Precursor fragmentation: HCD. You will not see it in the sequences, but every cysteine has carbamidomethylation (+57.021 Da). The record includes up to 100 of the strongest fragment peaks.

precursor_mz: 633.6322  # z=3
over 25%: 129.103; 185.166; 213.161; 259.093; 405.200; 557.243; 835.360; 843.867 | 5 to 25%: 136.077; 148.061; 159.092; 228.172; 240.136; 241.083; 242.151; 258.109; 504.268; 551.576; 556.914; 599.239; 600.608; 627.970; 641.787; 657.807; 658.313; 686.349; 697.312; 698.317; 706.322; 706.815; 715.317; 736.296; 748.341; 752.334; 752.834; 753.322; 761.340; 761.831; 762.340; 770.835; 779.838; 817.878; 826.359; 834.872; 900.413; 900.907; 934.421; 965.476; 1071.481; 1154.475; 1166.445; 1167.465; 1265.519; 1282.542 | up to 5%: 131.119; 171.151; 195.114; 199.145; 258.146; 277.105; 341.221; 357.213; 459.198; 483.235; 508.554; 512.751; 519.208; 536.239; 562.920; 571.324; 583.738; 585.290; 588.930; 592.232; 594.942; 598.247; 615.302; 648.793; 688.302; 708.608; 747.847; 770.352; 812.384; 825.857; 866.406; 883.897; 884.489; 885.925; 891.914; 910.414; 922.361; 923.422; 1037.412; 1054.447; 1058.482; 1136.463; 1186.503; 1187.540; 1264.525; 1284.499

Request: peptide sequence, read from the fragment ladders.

The precursor ion (m/z 633.6322, charge 3+) has a neutral mass of 1897.875 Da.

Beginning at water plus a proton (19.018), read the y ions from the C-terminus:
y1 148.061: +129.043 = E
y2 277.105: +129.044 = E
y3 405.200: +128.095 = K
y4 504.268: +99.068 = V
y6 748.341: +244.073 = a gap that may be D + E, or M(+15.99) + P (this step gives no order)
y7 934.421: +186.080 = W
y8 1071.481: +137.060 = H
y9 1186.503: +115.022 = D
Last y -> MH+ (whole peptide): 712.38 = a stretch of undetermined residues

The b ions, taken from the N-terminus, build up from a proton (1.007):
b2 213.161: +212.154 = a gap that may be L/I + V (this step gives no order)
b3 341.221: +128.060 = Q
b5 585.290: +244.069 = a gap that may be D + E, or M(+15.99) + P (this step gives no order)
b ion 965.476: +380.186 = a stretch of undetermined residues

The complement of y 1186.503 lies 128.10 from b 585.290: K

So far the sequence reads [212.154]Q[244.069]KDHW[244.073]VKEE, with masses in place of the unread parts.

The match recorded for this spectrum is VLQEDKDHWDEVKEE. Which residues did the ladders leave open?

VL accounts for the 212.154 gap (calc. 212.152).
ED accounts for the 244.069 gap (calc. 244.070).
DE accounts for the 244.073 gap (calc. 244.070).
Whole peptide: calculated 1897.869 Da, measured 1897.875.

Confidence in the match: 99%
Peak identities:
  148.061 y1
  159.092 imm(W)
  185.166 a2
  213.161 b2
  228.172 int. VK
  240.136 int. KE-H2O
  242.151 int. LQ
  258.109 int. QE
  258.146 int. KE
  259.093 y2-H2O
  277.105 y2
  341.221 b3
  357.213 int. EVK
  405.200 y3
  459.198 y7-NH3^2
  483.235 b8^2
  504.268 y4
  536.239 y8^2
  562.920 y13^3
  585.290 b5
  600.608 y14^3
  615.302 y5-H2O
  648.793 y10-H2O^2
  657.807 y10^2
  658.313 y10^2 M+1
  698.317 b11^2
  706.322 y11-H2O^2
  706.815 y11-NH3^2
  715.317 y11^2
  747.847 b12^2
  748.341 y6
  770.835 y12-H2O^2
  779.838 y12^2
  834.872 y13-H2O^2
  835.360 y13-NH3^2
  843.867 y13^2
  900.413 y14^2
  900.907 y14^2 M+1
  934.421 y7
  965.476 b8
  1054.447 y8-NH3
  1071.481 y8
  1186.503 y9